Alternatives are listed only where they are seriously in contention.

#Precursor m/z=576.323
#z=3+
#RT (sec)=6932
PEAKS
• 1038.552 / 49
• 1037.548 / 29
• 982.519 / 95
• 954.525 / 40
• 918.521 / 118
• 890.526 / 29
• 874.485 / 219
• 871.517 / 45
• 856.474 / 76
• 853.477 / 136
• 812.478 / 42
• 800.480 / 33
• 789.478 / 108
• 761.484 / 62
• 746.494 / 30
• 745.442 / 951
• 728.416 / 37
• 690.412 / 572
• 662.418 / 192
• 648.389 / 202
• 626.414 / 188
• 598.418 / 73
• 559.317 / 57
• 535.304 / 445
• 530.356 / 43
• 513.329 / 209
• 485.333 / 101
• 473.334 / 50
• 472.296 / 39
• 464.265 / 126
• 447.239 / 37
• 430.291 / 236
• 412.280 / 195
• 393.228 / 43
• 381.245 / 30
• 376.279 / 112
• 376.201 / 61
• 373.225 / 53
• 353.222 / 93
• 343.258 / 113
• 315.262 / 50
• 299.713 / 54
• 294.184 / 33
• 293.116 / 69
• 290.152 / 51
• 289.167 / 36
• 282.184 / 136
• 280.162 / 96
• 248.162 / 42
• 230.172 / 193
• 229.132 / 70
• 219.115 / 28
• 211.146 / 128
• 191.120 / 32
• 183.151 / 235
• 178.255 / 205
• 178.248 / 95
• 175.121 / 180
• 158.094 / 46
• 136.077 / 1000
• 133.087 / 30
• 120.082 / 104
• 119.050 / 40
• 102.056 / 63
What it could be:
* [+229.1629]-LSM[+15.9949]LYEPLAAFAR | 99%
Molecular formula: C77[13C]4H128N17[15N]O21S | Theoretical neutral mass: 1725.9327 Da | Explained intensity: 84% | Protein: Peptidase C39-like domain-containing protein (Dhaf_4029, B8FT23) | Neutral mass: 1725.947 Da
Fragment assignments:
- imm. E, 102.056
- imm. F, 120.082
- imm. Y, 136.077
- y1-NH3, 158.094
- y1, 175.121
- internal-PL-CO, 183.151
- internal-AF-CO, 191.120
- internal-PL, 211.146
- internal-AF, 219.115
- y2-NH3, 229.132
- whole tag, 230.172
- internal-PLA, 282.184
- internal-AAF, 290.152
- internal-YE, 293.116
- a1, 315.262
- b1, 343.258
- internal-PLAA, 353.222
- y7++, 373.225
- y3-NH3, 376.201
- y3, 393.228
- b2-H2O, 412.280
- b2, 430.291
- y4-NH3, 447.239
- y4, 464.265
- b3-CH4SO, 513.329
- y5, 535.304
- b3-H2O, 559.317
- b4-CH4SO, 626.414
- y6, 648.389
- a4, 662.418
- b4, 690.412
- y7-NH3, 728.416
- y7, 745.442
- b5-CH4SO, 789.478
- b5, 853.477
- y8-H2O, 856.474
- y8, 874.485
- b6-CH4SO, 918.521
- a6, 954.525
- b6, 982.519
- y9, 1037.548

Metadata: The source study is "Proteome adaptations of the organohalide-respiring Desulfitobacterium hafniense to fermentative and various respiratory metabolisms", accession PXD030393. This sample is of Desulfitobacterium hafniense DCB-2 origin. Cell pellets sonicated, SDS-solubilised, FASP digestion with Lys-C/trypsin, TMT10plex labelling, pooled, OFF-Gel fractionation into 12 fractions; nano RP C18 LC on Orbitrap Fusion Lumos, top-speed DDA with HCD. Sample details: strain: DCB-2; material: cells; extract: OFF-Gel peptide fraction; fraction: 07. The protease used was trypsin. Recorded with HCD fragmentation (instrument: Orbitrap Fusion Lumos).